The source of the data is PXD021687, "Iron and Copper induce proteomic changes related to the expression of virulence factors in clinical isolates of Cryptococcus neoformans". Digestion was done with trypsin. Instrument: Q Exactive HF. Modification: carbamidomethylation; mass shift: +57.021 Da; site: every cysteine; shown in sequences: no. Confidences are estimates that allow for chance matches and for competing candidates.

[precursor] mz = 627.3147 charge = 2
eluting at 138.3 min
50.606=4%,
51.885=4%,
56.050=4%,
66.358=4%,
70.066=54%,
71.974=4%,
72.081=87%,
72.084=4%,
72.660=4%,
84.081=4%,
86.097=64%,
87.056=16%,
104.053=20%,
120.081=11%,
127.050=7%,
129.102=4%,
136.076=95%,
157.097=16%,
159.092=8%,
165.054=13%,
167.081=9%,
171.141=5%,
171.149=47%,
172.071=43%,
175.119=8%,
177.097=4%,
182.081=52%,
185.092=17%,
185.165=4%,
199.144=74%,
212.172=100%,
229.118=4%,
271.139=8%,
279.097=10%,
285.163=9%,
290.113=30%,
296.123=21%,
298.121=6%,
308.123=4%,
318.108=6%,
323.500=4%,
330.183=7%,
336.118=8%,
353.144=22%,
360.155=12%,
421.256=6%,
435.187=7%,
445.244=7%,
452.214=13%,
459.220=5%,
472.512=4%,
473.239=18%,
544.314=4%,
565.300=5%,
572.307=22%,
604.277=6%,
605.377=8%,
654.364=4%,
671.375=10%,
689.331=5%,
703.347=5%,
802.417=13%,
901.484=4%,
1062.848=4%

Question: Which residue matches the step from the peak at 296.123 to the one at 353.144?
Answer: The gap is 57.021, which matches glycine (G), residue mass 57.021.

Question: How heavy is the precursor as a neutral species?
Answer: Using (m/z − 1.00728) × 2, the mass is 1252.615 Da.

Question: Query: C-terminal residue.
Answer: It is tyrosine (Y).

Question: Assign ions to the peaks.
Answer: y(1) 182.081, y(2) 296.123, y(3) 353.144, y(4) 452.214, y(5) 565.300, b(2) 199.144, b(3) 330.183, b(6) 689.331, b(7) 802.417, b(8) 901.484, y(2)-NH3 279.097, y(3)-NH3 336.118, y(4)-NH3 435.187, a(2) 171.149, int. VG-CO 129.102, int. VG 157.097, int. GN 172.071, int. VGN 271.139, int. PDF 360.155, int. PDFL 473.239, int. PDFLV 572.307, imm(P) 70.066, imm(V) 72.081, imm(L/I) 86.097, imm(N) 87.056, imm(M) 104.053, imm(F) 120.081, imm(Y) 136.076

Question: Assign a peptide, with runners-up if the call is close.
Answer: VVMPDFLVGNY
Estimated confidence: 0.99